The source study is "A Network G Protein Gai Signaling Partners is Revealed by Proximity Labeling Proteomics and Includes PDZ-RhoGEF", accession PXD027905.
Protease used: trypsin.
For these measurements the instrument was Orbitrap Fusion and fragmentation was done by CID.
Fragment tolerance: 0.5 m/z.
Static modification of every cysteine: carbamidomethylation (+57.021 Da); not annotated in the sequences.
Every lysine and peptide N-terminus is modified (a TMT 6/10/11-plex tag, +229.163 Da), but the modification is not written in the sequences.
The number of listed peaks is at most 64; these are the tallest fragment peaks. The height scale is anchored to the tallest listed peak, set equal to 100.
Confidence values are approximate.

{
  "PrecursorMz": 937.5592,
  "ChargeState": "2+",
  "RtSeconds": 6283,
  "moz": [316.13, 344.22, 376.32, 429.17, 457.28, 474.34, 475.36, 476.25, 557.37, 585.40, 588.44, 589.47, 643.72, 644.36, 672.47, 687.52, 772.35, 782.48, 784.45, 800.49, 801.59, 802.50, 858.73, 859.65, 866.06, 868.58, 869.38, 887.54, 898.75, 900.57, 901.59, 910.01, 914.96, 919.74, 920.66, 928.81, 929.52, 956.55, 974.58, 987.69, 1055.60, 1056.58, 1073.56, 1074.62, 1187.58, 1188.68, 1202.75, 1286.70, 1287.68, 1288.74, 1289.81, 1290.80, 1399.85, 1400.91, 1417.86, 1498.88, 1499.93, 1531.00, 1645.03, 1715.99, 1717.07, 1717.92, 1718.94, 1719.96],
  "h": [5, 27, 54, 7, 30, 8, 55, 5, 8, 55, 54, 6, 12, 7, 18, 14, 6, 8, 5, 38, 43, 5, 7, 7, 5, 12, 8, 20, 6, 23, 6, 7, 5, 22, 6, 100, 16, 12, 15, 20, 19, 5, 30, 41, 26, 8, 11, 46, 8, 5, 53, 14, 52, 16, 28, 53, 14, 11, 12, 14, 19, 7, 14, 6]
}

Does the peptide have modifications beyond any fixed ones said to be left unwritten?
No, there is none to report.

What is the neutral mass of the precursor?
The calculation (m/z − 1.00728) × 2 returns 1873.104 Da.

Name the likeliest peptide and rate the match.
NLQSQSSVNVIVK
Chance of being right: 99%

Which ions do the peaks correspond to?
a(1) 316.13
b(1) 344.22
y(1) 376.32
b(2) 457.28
y(2) 475.36
y(2) isotope 476.25
a(3) 557.37
b(3) 585.40
y(3) 588.44
y(3) isotope 589.47
a(4) 644.36
b(4) 672.47
y(4) 687.52
a(5) 772.35
b(5)-H2O 782.48
b(5) 800.49
y(5) 801.59
y(5) isotope 802.50
b(6) 887.54
y(6) 900.57
y(6) isotope 901.59
parent-H2O 2+ 928.81
b(7)-H2O 956.55
b(7) 974.58
y(7) 987.69
b(8)-H2O 1055.60
b(8) 1073.56
y(8) 1074.62
b(9) 1187.58
b(9) isotope 1188.68
y(9) 1202.75
b(10) 1286.70
b(10) isotope 1287.68
y(10) 1289.81
y(10) isotope 1290.80
b(11) 1399.85
b(11) isotope 1400.91
y(11) 1417.86
b(12) 1498.88
b(12) isotope 1499.93
y(12) 1531.00

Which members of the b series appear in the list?
b1, b2, b3, b4, b5, b6, b7, b8, b9, b10, b11 and b12.